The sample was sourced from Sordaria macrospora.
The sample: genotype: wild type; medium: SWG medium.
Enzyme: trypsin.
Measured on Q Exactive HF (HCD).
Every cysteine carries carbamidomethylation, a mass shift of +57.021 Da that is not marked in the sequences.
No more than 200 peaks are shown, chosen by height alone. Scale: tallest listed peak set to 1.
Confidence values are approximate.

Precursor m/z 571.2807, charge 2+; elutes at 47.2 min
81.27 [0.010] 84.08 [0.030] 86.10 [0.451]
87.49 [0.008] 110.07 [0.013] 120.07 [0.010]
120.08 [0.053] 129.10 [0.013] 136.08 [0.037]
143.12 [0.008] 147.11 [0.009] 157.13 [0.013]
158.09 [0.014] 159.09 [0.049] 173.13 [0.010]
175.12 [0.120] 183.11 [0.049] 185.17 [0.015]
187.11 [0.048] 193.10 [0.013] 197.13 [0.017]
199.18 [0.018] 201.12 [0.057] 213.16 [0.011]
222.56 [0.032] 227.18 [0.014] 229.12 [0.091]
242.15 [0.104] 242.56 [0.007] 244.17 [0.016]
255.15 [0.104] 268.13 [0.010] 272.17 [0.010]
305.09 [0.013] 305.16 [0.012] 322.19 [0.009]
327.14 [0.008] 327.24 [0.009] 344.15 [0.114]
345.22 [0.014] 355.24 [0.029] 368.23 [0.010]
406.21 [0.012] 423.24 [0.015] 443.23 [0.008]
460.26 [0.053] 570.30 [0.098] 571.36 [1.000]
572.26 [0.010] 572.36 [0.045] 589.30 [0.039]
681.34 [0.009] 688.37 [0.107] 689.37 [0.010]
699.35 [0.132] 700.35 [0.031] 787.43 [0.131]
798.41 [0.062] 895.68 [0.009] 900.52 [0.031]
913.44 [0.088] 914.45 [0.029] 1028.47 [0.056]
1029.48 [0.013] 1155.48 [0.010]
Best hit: LDDVEFTFR (firm)
Bond coverage: 7 of 8
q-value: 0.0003
From protein: Fe2OG dioxygenase domain-containing protein (SMACR_05760, A0A8S8ZJZ9)
Location: 319-327
Measured neutral mass: 1140.547 Da
Order not fixed by the main ion series: E5-F6
Labelled peaks: 86.10 -> Imm-L/I; 120.08 -> Imm-F; 158.09 -> y1-17; 175.12 -> y1; 201.12 -> a2; 229.12 -> b2; 305.16 -> y2-17; 322.19 -> y2; 344.15 -> b3; 406.21 -> y3-17; 423.24 -> y3; 681.34 -> y5-18; 699.35 -> y5; 700.35 -> y5 iso1; 798.41 -> y6; 913.44 -> y7; 914.45 -> y7 iso1; 1028.47 -> y8; 1029.48 -> y8 iso1
Probably mixed in: GALIVVEGLDR (2+, m/z 571.33): 242.15 -> b3; 355.24 -> b4; 460.26 -> y4; 589.30 -> y5; 688.37 -> y6; 787.43 -> y7; 900.52 -> y8